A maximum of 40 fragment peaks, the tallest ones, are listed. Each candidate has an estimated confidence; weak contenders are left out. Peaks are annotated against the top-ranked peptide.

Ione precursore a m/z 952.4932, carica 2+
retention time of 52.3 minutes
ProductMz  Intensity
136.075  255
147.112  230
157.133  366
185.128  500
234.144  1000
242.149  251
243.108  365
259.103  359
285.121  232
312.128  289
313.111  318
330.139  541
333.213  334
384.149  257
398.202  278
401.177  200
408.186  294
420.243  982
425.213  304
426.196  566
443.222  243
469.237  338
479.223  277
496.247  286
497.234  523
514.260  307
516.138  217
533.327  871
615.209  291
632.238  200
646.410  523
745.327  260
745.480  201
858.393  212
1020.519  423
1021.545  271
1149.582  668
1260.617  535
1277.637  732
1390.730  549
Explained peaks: 147.112 (y1 +K), 234.144 (y2 +S), 333.213 (y3 +V), 420.243 (y4 +S), 533.327 (y5 +L), 646.410 (y6 +I), 745.480 (y7 +V), 1149.582 (y10 +EC[Carbamidomethyl]D), 1277.637 (y11 +Q), 1390.730 (y12 +I), 185.128 (b2 +LA), 443.222 (b5 +SNG), 514.260 (b6 +A), 1260.617 (y11-NH3), 425.213 (b5-H2O), 426.196 (b5-NH3), 496.247 (b6-H2O), 497.234 (b6-NH3), 157.133 (a2), 242.149 (int(IQ)), 243.108 (int(NGA)), 259.103 (int(SNG)), 330.139 (int(ASNG))
Peptide call: LASNGAIQEC[Carbamidomethyl]DVILSVSK [firm]
Share of listed intensity explained: 71%
Observed mass: 1902.972 Da
Stretches of unproven order: L1-A2, S3-G5, E9-D11

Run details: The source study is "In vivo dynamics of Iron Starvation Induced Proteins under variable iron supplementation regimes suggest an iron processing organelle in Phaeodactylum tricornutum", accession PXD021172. This one is from Phaeodactylum tricornutum. The study follows the in vivo localisation of fluorescently tagged iron starvation induced proteins in the diatom Phaeodactylum tricornutum under different iron sources and iron status. A global proteomic analysis compared iron-deficient cells with iron-deficient cells exposed to the siderophore-analogue gallium-desferrichrome (Ga(III)-DFCH) to identify cellular responses to siderophores. Peptides were generated by digestion with trypsin. Acquisition was done on Q Exactive Plus.